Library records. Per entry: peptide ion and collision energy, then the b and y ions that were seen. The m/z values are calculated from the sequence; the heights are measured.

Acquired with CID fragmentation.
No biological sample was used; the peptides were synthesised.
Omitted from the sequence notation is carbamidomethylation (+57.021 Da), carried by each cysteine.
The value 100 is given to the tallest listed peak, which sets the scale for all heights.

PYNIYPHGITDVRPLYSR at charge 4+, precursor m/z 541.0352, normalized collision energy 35
175.119	1	y1
213.111	1	y3++
261.123	2	b2
262.151	1	y2
264.489	1	y6+++
297.512	1	y7+++
318.179	1	y5++
369.537	1	y9+++
375.166	2	b3
396.230	1	y6++
425.214	1	y3
426.238	1	y11+++
445.764	100	y7++
471.925	4	y12+++
488.250	2	b4
503.277	1	y8++
504.276	3	y13+++
509.597	1	b13+++
528.269	1	b9++
541.947	1	b14+++
553.801	1	y9++
578.793	1	b10++
610.343	1	y10++
633.997	1	b16+++
634.339	12	y16+++
635.351	7	y5
636.306	22	b11++
638.854	5	y11++
651.314	2	b5
663.007	1	b17+++
685.841	1	b12++
707.383	1	y12++
748.366	1	b6
755.910	9	y13++
791.452	1	y6
812.418	1	b14++
837.442	4	y14++
885.425	1	b7
890.521	1	y7
893.984	1	y15++
942.447	1	b8
950.491	1	b16++
951.005	1	y16++
1005.548	1	y8
1055.531	1	b9
1156.579	1	b10
1271.605	1	b11
1276.701	1	y11

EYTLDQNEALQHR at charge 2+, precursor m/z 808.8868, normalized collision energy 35
293.113	3	b2
312.178	31	y2
377.204	3	y6++
394.161	8	b3
434.225	1	y7++
440.236	50	y3
498.254	13	y8++
507.245	4	b4
553.320	49	y4
555.768	16	y9++
612.310	28	y10++
622.272	19	b5
624.358	85	y5
662.834	96	y11++
744.365	41	y12++
750.330	9	b6
753.400	45	y6
864.373	4	b7
867.443	51	y7
993.416	10	b8
995.502	87	y8
1064.453	8	b9
1110.529	100	y9
1177.537	10	b10
1223.613	16	y10
1324.660	10	y11
1442.655	21	b12
1487.724	1	y12

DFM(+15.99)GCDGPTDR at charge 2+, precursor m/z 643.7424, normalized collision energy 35
263.103	3	b2
273.138	1	y5++
290.146	10	y2
391.194	2	y3
410.138	25	b3
439.177	1	y8++
467.159	7	b4
488.246	25	y4
512.695	100	y9++
545.268	54	y5
586.229	16	y10++
627.190	19	b5
660.295	35	y6
742.217	28	b6
799.239	11	b7
820.325	15	y7
877.347	100	y8
896.291	1	b8
997.339	7	b9
1024.382	14	y9
1112.366	8	b10

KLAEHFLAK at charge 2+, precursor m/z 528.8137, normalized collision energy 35
218.150	14	y2
239.655	1	y4++
242.186	7	b2
290.166	1	b5++
308.184	1	y5++
313.223	4	b3
331.234	9	y3
363.700	4	b6++
372.706	2	y6++
408.224	6	y7++
420.242	10	b7++
442.266	18	b4
455.761	21	b8++
464.766	63	y8++
478.302	15	y4
579.325	11	b5
615.361	27	y5
726.393	12	b6
744.404	18	y6
815.441	100	y7
839.477	26	b7
910.515	42	b8
928.525	77	y8

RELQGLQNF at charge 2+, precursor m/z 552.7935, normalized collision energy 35
166.086	5	y1
264.150	1	b4++
280.129	37	y2
286.151	4	b2
292.661	1	b5++
349.203	6	b6++
399.235	21	b3
408.188	36	y3
413.233	14	b7++
470.254	100	b8++
521.272	9	y4
527.294	54	b4
578.293	19	y5
584.315	9	b5
697.399	83	b6
706.352	16	y6
819.436	4	y7
825.458	91	b7
939.501	13	b8
948.479	1	y8

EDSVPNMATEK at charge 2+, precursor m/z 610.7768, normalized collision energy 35
245.077	1	b2
276.155	1	y2
290.144	1	y5++
332.109	2	b3
347.165	1	y6++
377.203	2	y3
431.177	7	b4
445.226	1	y8++
448.240	3	y4
488.742	1	y9++
528.230	1	b5
546.255	1	y10++
579.281	3	y5
642.273	1	b6
693.324	1	y6
773.313	1	b7
790.376	100	y7
844.351	1	b8
889.445	2	y8
945.398	1	b9
976.477	4	y9
1074.441	1	b10
1091.504	1	y10

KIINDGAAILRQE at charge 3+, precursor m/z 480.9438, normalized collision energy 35
148.060	2	y1
178.139	1	b3++
235.160	1	b4++
242.186	1	b2
273.156	8	y4++
276.119	3	y2
292.674	1	b5++
321.184	3	b6++
329.698	23	y5++
355.270	2	b3
356.703	7	b7++
365.216	21	y6++
392.222	16	b8++
400.735	1	y7++
429.246	1	y8++
432.220	32	y3
448.764	51	b9++
469.313	3	b4
505.306	15	b10++
543.781	1	y10++
545.304	100	y4
583.356	28	b11++
584.340	4	b5
600.323	1	y11++
641.362	5	b6
647.385	17	b12++
656.865	1	y12++
658.388	19	y5
712.399	23	b7
729.425	5	y6
783.436	50	b8
800.462	1	y7
857.484	1	y8
896.520	10	b9
972.511	1	y9

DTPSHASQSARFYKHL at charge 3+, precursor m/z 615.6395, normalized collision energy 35
199.132	1	y3++
217.082	4	b2
269.161	40	y2
305.135	1	b6++
314.135	1	b3
354.197	1	y5++
397.256	2	y3
401.167	2	b4
432.248	1	y6++
456.196	3	b9++
467.767	3	y7++
491.715	3	b10++
511.283	13	y8++
538.226	37	b5
560.319	42	y4
569.765	4	b11++
575.312	6	y9++
609.263	3	b6
618.828	2	y10++
643.300	3	b12++
654.346	14	y11++
696.295	2	b7
707.388	2	y5
722.876	29	y12++
724.831	18	b13++
766.392	22	y13++
788.879	87	b14++
814.918	100	y14++
824.353	1	b8
857.408	12	b15++
863.489	1	y6
865.442	1	y15++
911.385	1	b9
934.526	1	y7
982.422	1	b10
1021.558	1	y8
1138.524	1	b11
1236.648	1	y10
1285.592	1	b12
1307.686	1	y11
1448.655	1	b13
1576.750	1	b14

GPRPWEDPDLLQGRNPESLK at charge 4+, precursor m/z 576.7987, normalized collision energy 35
260.197	1	y2
287.166	1	y5++
297.661	2	b5++
311.183	3	b3
343.521	1	y9+++
344.187	1	y6++
347.229	1	y3
362.182	9	b6++
381.216	1	y10+++
408.235	1	b4
418.910	1	y11+++
419.696	24	b7++
422.238	1	y7++
450.749	4	y8++
457.253	1	y12+++
468.222	4	b8++
476.271	1	y4
489.604	100	y13+++
514.778	7	y9++
525.736	3	b9++
539.943	1	b14+++
571.320	3	y10++
573.324	1	y5
582.278	1	b10++
594.315	5	b5
610.308	1	b16+++
627.862	5	y11++
638.820	4	b11++
653.322	1	b17+++
665.337	2	y17+++
682.333	1	b18+++
685.375	11	y12++
687.367	1	y6
702.849	2	b12++
720.027	1	b19+++
723.357	8	b6
731.360	1	b13++
733.902	66	y13++
791.415	25	y14++
809.410	1	b14++
838.384	20	b7
843.468	1	y7
855.936	2	y15++
866.432	1	b15++
900.490	1	y8
914.958	1	b16++
935.437	1	b8
979.479	1	b17++
997.503	1	y17++
1022.995	1	b18++
1050.464	1	b9
1079.537	1	b19++
1163.548	1	b10
1276.632	1	b11

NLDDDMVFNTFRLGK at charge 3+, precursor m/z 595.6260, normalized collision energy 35
204.134	1	y2
228.134	5	b2
237.163	1	y4++
317.218	1	y3
343.161	1	b3
361.221	1	y6++
418.243	1	y7++
458.188	1	b4
473.319	1	y4
491.777	6	y8++
541.311	3	y9++
573.215	1	b5
606.832	2	y10++
620.388	1	y5
664.345	3	y11++
721.858	5	y12++
734.830	1	b12++
779.372	100	y13++
791.372	1	b13++
803.324	1	b7
835.914	4	y14++
950.392	1	b8
982.547	1	y8
1064.435	1	b9
1081.615	1	y9

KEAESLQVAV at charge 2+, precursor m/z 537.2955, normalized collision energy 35
189.123	11	y2
258.145	1	b2
288.192	4	y3
329.182	2	b3
393.703	2	b7++
416.250	5	y4
443.237	24	b8++
458.225	8	b4
478.756	100	b9++
529.334	3	y5
545.257	1	b5
616.366	3	y6
658.341	11	b6
745.409	1	y7
786.399	16	b7
816.446	1	y8
885.468	41	b8
945.489	1	y9
956.505	14	b9

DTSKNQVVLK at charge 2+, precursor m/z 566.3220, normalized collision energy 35
217.082	3	b2
260.197	23	y2
273.630	2	b5++
304.114	7	b3
337.659	1	b6++
359.265	16	y3
387.193	8	b7++
414.769	13	y7++
432.209	8	b4
436.727	7	b8++
458.285	30	y8++
458.334	30	y4
493.269	9	b9++
508.809	100	y9++
546.252	19	b5
586.392	5	y5
674.310	8	b6
700.435	30	y6
773.379	14	b7
828.530	12	y7
872.447	29	b8
915.562	10	y8
985.531	33	b9
1016.610	1	y9

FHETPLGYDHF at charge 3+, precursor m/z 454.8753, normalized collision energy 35
143.071	1	b2++
152.076	1	y2++
166.086	31	y1
258.116	1	b4++
285.135	3	b2
291.121	9	y4++
303.145	1	y2
306.642	18	b5++
319.632	35	y5++
363.184	79	b6++
376.174	1	y6++
391.695	26	b7++
414.177	2	b3
418.172	22	y3
424.701	9	y7++
473.227	14	b8++
475.224	2	y8++
515.225	6	b4
530.740	1	b9++
539.746	1	y9++
581.235	23	y4
599.270	13	b10++
608.275	6	y10++
612.278	23	b5
638.257	100	y5
725.362	30	b6
751.341	4	y6
782.383	3	b7
848.394	8	y7